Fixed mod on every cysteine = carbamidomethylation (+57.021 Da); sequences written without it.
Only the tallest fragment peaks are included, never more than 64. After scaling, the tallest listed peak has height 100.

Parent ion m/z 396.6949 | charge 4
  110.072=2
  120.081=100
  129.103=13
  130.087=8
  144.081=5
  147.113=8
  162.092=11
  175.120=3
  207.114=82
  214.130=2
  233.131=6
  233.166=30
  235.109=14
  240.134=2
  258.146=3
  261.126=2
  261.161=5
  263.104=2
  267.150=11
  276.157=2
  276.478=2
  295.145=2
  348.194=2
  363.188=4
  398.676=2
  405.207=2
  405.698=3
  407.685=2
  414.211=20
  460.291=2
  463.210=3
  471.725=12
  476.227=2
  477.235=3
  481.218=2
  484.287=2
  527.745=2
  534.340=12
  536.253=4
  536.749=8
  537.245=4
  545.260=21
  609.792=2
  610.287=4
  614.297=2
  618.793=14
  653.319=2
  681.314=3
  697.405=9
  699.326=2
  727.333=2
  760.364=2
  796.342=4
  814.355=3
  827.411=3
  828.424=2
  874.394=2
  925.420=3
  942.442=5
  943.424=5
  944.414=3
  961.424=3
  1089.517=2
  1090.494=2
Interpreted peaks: 147.113 is y1 +K | 276.157 is y2 +E | 363.188 is y3 +S | 477.235 is y4 +N | 614.297 is y5 +H | 827.411 is y7 +GR | 414.211 is y7^2 | 276.478 is y7^3 | 942.442 is y8 +D | 471.725 is y8^2 | 1089.517 is y9 +F | 545.260 is y9^2 | 618.793 is y10^2 +F | 235.109 is b2 +SF | 348.194 is b3 +L | 129.103 is y1-18 | 130.087 is y1-17 | 258.146 is y2-18 | 405.207 is y7-18^2 | 405.698 is y7-17^2 | 925.420 is y8-17 | 463.210 is y8-17^2 | 536.253 is y9-18^2 | 536.749 is y9-17^2 | 609.792 is y10-18^2 | 610.287 is y10-17^2 | 207.114 is a2 | 214.130 is internal-GR | 233.166 is internal-FL-28 | 261.161 is internal-FL | 263.104 is internal-FD | 267.150 is internal-FF-28 | 295.145 is internal-FF | 476.227 is internal-FDGR | 110.072 is imm. H | 120.081 is imm. F
Candidate peptides:
1) SFLFFDGRHNSEK, probability 0.99
Chemical formula: C72H102N20O21 | Intensity explained: 80%

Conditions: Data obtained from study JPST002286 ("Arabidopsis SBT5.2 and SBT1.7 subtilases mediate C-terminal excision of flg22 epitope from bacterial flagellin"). Experimental condition: organism: Arabidopsis thaliana; strain: Columbia; material: submerged culture medium; genotype: wild type; medium: B5 liquid medium with 1% sucrose; extract: Lys-C/trypsin digest. Digest: trypsin. Acquired on Q Exactive with HCD.